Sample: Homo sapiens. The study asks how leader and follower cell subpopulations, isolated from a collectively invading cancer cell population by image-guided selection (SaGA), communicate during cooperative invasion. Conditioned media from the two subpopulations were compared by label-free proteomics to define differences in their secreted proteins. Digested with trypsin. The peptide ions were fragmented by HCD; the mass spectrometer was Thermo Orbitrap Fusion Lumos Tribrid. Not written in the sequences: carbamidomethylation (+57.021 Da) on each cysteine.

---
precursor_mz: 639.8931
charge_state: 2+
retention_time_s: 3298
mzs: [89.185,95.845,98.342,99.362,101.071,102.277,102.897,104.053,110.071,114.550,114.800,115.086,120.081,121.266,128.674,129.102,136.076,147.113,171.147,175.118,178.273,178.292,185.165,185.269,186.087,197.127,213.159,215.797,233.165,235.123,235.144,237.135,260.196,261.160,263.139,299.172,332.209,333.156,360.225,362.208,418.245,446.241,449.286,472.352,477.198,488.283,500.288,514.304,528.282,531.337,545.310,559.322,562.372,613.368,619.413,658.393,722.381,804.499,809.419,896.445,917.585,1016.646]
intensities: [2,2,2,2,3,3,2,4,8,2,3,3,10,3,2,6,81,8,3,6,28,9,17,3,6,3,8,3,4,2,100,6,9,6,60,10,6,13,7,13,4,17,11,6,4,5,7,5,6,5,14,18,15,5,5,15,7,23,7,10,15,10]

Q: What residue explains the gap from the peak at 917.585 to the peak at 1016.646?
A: A residue mass of 99.068, that of valine (V), matches the observed gap of 99.061.

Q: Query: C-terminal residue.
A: K, lysine.

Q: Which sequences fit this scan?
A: YVVLGQFLVLK
Estimated confidence: very strong, 99%

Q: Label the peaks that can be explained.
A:
m/z 101.071: imm Q
m/z 120.081: imm F
m/z 129.102: y1-H2O
m/z 136.076: imm Y
m/z 147.113: y1
m/z 185.165: int(VL-CO)
m/z 186.087: int(GQ)
m/z 213.159: int(VL)
m/z 233.165: int(FL-CO)
m/z 235.144: a2
m/z 260.196: y2
m/z 261.160: int(FL)
m/z 263.139: b2
m/z 299.172: int(LGQ)
m/z 333.156: int(GQF)
m/z 362.208: b3
m/z 446.241: int(LGQF)
m/z 472.352: y4
m/z 514.304: b5-H2O
m/z 619.413: y5
m/z 804.499: y7
m/z 917.585: y8
m/z 1016.646: y9

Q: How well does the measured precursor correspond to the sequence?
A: Calculation gives m/z 639.8946, hence an error of -2.4 ppm.

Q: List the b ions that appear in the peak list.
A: b2 and b3.

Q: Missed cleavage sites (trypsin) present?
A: Zero missed sites.